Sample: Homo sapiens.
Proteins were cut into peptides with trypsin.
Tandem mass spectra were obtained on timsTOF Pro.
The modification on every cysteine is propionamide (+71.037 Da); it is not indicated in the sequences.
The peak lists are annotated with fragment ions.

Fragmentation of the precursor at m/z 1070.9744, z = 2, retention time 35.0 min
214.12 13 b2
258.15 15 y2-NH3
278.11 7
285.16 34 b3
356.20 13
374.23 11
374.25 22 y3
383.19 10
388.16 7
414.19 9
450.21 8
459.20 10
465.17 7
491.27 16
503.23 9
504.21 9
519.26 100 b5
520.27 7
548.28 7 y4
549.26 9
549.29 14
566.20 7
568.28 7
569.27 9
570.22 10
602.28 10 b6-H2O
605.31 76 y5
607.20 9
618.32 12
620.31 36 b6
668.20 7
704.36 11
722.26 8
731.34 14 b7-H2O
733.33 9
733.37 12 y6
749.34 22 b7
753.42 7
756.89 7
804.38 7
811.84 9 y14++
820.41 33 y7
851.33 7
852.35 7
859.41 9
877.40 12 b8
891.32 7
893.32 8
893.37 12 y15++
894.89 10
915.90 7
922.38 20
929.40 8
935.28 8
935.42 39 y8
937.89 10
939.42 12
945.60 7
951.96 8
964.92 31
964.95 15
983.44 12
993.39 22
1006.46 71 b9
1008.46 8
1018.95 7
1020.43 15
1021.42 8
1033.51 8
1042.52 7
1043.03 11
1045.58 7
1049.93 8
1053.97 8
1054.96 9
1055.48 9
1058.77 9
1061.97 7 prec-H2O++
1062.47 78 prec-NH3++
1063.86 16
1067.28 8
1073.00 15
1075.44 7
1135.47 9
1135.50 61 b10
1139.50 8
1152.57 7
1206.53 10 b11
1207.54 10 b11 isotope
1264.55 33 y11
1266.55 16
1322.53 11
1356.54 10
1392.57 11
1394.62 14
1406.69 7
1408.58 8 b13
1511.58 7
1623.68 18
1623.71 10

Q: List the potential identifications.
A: NVAAYTEQEEADSQGCVQK
ID confidence: 99%
Lower-ranked matches: none in contention

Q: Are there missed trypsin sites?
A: No, none.